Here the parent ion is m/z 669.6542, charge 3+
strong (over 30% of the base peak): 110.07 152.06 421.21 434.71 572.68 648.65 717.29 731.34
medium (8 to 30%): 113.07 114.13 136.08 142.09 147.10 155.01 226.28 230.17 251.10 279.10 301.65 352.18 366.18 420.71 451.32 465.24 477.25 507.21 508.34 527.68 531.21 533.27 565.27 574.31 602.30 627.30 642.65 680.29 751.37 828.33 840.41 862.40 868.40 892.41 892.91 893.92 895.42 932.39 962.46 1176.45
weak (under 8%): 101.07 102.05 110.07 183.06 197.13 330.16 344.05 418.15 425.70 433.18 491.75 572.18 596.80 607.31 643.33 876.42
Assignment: (+304.21)-C(+57.02)HEHLM(+15.99)QY(+79.97)GK(+304.21), almost certain
Modifications: a TMTpro tag on the N-terminus, carbamidomethylation on C1, oxidation on M6, phosphorylation on Y8 and a TMTpro tag on K10
Molecular formula: C71[13C]14H134N19[15N]4O26PS2
Monoisotopic mass: 2005.9400 Da
Protein: Circadian locomoter output cycles protein kaput (CLOCK, O15516)
Location: 324-333
Order taken from the database: L5-Q7
Fragment assignments:
m/z 451.32: y1 +K(+304.21)
m/z 508.34: y2 +G
m/z 751.37: y3 +Y(+79.97)
m/z 465.24: b1 +(+304.21)-C(+57.02)
m/z 602.30: b2 +H
m/z 301.65: b2(2+)
m/z 731.34: b3 +E
m/z 366.18: b3(2+)
m/z 868.40: b4 +H
m/z 434.71: b4(2+)
m/z 862.40: y4-NH3
m/z 962.46: y5-CH4SO
m/z 425.70: b4-H2O(2+)
m/z 574.31: a2
m/z 840.41: a4
m/z 101.07: imm(Q)
m/z 102.05: imm(E)
m/z 110.07: imm(H)
m/z 136.08: imm(Y)

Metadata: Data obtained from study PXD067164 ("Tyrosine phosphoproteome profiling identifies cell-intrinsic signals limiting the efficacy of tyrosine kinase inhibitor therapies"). The sample derives from Homo sapiens. The sample: material: cultured cancer cells; medium: RPMI-1640 with 10% FBS; extract: phosphotyrosine peptide immunoprecipitation then Fe-NTA enrichment. The protease used was trypsin. Fragmentation by HCD; spectra measured on Orbitrap Exploris 480.